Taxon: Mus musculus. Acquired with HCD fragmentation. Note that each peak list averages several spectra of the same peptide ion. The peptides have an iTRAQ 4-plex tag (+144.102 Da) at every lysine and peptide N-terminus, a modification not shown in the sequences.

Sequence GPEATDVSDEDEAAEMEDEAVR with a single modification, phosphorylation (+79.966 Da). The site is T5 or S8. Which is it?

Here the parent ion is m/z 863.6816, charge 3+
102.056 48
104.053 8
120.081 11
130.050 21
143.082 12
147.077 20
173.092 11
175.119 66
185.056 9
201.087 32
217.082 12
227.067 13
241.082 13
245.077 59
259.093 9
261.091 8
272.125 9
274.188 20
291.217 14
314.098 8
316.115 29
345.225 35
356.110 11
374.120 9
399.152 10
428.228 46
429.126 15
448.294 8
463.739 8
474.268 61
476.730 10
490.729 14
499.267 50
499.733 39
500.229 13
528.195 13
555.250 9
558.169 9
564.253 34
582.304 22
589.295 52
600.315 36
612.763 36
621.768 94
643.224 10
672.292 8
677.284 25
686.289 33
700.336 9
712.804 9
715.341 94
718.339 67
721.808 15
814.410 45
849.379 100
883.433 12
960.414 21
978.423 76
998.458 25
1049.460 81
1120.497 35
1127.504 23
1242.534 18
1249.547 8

S8 fits b5 at 600.315, b6 at 715.341 and b7 at 814.410; the alternative, T5, fails to. S8 is the modified position, so the peptide reads GPEATDVS[+79.9663]DEDEAAEMEDEAVR.

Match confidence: 0.99
Ions assigned:
102.056  immonium E
104.053  immonium M
143.082  int(AA)
173.092  int(AT)
175.119  y1
201.087  int(EA)
217.082  int(TD)
227.067  int(DE-H2O)
245.077  int(DE)
261.091  int(EM)
272.125  int(EAA)
274.188  y2
316.115  int(DEA)
345.225  y3
356.110  int(EDE-H2O)
374.120  int(EDE)
428.228  b3
474.268  y4
499.267  b4
582.304  b5-H2O
589.295  y5
600.315  b5
715.341  b6
718.339  y6
814.410  b7
849.379  y7
883.433  b8-H3PO4
960.414  y8-H2O
978.423  y8
998.458  b9-H3PO4
1049.460  y9
1120.497  y10
1127.504  b10-H3PO4
1242.534  b11-H3PO4
1249.547  y11